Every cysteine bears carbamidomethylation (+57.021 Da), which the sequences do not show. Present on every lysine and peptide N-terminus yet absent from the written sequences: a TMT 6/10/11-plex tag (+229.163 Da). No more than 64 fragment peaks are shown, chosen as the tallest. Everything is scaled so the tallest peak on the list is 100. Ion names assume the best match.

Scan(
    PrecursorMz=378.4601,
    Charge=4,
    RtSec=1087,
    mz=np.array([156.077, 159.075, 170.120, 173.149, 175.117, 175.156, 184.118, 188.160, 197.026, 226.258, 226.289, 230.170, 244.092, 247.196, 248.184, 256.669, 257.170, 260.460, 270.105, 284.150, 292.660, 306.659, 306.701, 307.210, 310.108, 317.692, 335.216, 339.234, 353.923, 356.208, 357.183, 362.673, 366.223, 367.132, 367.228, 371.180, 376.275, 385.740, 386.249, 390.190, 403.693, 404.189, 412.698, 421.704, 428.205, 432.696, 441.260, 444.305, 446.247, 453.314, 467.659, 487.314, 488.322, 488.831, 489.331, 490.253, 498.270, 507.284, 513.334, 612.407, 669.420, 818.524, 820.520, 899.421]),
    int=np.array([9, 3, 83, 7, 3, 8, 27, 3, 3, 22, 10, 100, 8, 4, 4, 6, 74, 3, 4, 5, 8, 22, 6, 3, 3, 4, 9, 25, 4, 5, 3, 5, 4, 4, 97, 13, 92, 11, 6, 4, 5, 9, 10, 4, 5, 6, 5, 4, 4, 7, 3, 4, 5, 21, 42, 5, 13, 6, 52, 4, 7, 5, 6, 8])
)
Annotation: 376.275 y1 +K; 513.334 y2 +H; 257.170 y2(2+); 612.407 y3 +V; 306.701 y3(2+); 669.420 y4 +G; 335.216 y4(2+); 385.740 y5(2+) +T; 507.284 y7(2+) +NE; 367.228 b1 +H; 184.118 b1(2+); 498.270 b2 +M; 306.659 b3(2+) +N; 371.180 b4(2+) +E; 421.704 b5(2+) +T; 899.421 b6 +G; 441.260 y6-H2O(2+); 412.698 b5-H2O(2+); 339.234 a1; 159.075 int(TG); 244.092 int(NE); 230.170 intact tag
Candidate: HMNETGVHK
P(correct): 99%
Could also be: none in contention
PTMs: only the fixed ones
Theoretical neutral mass: 1509.8128 Da
Share of listed intensity explained: 62%
Bonds covered: 8 of 8
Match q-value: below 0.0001
Protein match: TATA-binding protein-associated factor 172 (BTAF1, O14981)
Residues: 381-389

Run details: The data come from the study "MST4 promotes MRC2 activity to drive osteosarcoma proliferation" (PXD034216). This one is from Homo sapiens. Experimental condition: strain: SaOS-2; material: osteosarcoma cells; tmt mix: MST4 overexpression and empty vector control, three replicates each. The proteins underwent trypsin digestion. Run on Orbitrap Fusion, fragmented with HCD.